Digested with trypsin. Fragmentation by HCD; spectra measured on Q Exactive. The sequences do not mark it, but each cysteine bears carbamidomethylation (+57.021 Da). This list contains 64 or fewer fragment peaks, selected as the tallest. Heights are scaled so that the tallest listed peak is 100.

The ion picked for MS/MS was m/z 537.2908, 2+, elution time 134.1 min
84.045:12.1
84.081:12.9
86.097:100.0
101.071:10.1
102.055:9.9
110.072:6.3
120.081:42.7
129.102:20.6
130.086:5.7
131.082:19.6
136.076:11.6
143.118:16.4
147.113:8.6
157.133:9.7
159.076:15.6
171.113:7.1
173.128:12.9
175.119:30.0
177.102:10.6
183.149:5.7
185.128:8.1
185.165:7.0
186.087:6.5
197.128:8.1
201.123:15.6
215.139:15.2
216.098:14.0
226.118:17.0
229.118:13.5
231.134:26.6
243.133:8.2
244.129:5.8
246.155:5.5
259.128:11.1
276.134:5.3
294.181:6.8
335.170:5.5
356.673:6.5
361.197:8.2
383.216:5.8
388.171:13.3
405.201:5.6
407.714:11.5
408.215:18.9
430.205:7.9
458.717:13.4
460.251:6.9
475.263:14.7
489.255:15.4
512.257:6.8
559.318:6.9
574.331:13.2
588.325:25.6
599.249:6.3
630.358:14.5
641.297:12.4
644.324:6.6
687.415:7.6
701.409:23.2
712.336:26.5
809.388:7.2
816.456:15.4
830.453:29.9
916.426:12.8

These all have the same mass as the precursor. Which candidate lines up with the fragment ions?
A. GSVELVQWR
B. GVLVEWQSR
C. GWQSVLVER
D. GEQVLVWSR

A fits best.

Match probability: 99%
Fragment ions:
m/z 175.12: y1
m/z 361.20: y2
m/z 489.26: y3
m/z 588.33: y4
m/z 701.41: y5
m/z 830.45: y6
m/z 244.13: b3
m/z 226.12: b3-H2O
m/z 84.05: immonium E-H2O
m/z 86.10: immonium L/I
m/z 101.07: immonium Q
m/z 102.06: immonium E